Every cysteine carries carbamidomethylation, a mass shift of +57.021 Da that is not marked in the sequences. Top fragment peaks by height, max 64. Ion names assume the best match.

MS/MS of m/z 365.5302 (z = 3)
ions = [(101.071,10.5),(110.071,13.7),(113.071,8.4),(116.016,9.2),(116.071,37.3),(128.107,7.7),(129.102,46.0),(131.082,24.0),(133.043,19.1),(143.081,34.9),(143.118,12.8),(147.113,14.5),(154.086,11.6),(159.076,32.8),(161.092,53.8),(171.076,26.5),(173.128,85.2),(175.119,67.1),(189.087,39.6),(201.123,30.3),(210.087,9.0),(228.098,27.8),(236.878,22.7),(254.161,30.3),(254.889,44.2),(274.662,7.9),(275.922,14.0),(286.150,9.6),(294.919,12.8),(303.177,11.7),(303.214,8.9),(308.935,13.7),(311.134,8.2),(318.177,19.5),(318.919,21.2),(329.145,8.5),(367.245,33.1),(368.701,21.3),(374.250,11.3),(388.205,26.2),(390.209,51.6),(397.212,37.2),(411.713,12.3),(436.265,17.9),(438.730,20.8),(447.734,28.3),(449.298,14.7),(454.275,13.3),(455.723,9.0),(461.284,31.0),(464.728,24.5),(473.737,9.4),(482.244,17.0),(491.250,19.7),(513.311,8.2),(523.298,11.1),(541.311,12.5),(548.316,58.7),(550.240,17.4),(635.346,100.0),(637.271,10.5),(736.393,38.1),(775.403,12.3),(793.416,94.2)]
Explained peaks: 175.119 [y1], 303.214 [y2], 374.250 [y3], 461.284 [y4], 548.316 [y5], 274.662 [y5^2], 635.346 [y6], 318.177 [y6^2], 736.393 [y7], 368.701 [y7^2], 793.416 [y8], 397.212 [y8^2], 447.734 [y9^2], 491.250 [y10^2], 201.123 [b2], 775.403 [y8-H2O], 388.205 [y8-H2O^2], 438.730 [y9-H2O^2], 482.244 [y10-H2O^2], 173.128 [a2], 131.082 [internal TG-CO], 159.076 [internal TG], 161.092 [internal ST-CO], 171.076 [internal ST-H2O], 189.087 [internal ST]
First choice: ISTGTSSSAKR [very strong]
PTMs: none
Elemental formula: C43H79N15O18
Calculated monoisotopic mass: 1093.5728 Da
Precursor error: -3.6 ppm
Matched intensity: 56%
Backbone bonds with an ion: 10 of 10
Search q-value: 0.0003
Neutral mass: 1093.569 Da

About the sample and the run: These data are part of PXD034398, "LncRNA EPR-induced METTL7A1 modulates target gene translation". The sample originates from Mus musculus. Protein cleavage by trypsin. Instrument: Q Exactive.